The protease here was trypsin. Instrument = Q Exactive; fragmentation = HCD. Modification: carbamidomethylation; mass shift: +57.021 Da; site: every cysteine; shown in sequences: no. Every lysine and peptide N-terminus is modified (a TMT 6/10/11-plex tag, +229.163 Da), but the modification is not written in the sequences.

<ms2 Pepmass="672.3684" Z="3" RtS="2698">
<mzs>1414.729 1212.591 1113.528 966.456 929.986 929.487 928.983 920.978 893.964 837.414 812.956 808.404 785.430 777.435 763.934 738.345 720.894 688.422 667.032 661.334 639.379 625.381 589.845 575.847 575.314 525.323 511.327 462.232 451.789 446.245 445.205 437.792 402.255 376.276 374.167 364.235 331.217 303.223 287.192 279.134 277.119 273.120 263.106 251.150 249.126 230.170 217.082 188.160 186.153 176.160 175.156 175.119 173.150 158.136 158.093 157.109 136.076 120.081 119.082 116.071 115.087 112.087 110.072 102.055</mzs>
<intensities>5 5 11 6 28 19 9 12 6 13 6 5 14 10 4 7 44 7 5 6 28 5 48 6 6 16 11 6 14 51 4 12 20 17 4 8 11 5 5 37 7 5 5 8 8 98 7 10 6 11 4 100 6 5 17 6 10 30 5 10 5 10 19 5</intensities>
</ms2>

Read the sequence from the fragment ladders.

The precursor, m/z 672.3684 with charge state 3+, has neutral mass 2014.083 Da.

y ladder, starting at 19.018 for water plus a proton, read from the C-terminus:
y1 175.119: +156.101 = R
y ion 462.232: +287.113 = maybe T + W; order not shown
y ion 575.314: +113.082 = L/I
y ion 738.345: +163.031 = M(+31.99)
y ion 837.414: +99.069 = V
y ion 966.456: +129.042 = E
y ion 1113.528: +147.072 = F
y ion 1212.591: +99.063 = V
Between the last y ion and the whole peptide (MH+): 802.50 = an unassigned stretch

b series, read from the N-terminus, starting from a proton (1.007):
b1 331.217: +330.210 = T with the terminal +229.16
b2 446.245: +115.028 = D

Between the cleavages of b 446.245 and y 1212.591, by the precursor mass: 357.26 = K(+229.16)

These steps get as far as TDKVFEVM(+31.99)L[287.113]R, leaving the gaps open. Leu and Ile weigh the same, so both are written L.

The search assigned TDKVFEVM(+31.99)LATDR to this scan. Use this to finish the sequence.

287.113 = ATD (calculated 287.112)
Calculated mass 2014.081 Da; observed 2014.083 Da.

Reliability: 90%
Interpreted peaks: y1 175.119; y4 462.232; y5 575.314; y6 738.345; y7 837.414; y8 966.456; y9 1113.528; y10 1212.591; y11++ 785.430; b1 331.217; b2 446.245; b3++ 402.255; b4++ 451.789; b5++ 525.323; b6++ 589.845; b7++ 639.379; b8++ 720.894; b9++ 777.435; b10++ 812.956; y1-H2O 157.109; y1-NH3 158.093; y2-NH3 273.120; y3-NH3 374.167; y4-NH3 445.205; a1 303.223; int TD 217.082; int VM(+31.99) 263.106; int FE 277.119; imm(E) 102.055; imm(R-NH3) 112.087; imm(F) 120.081; tag ion 230.170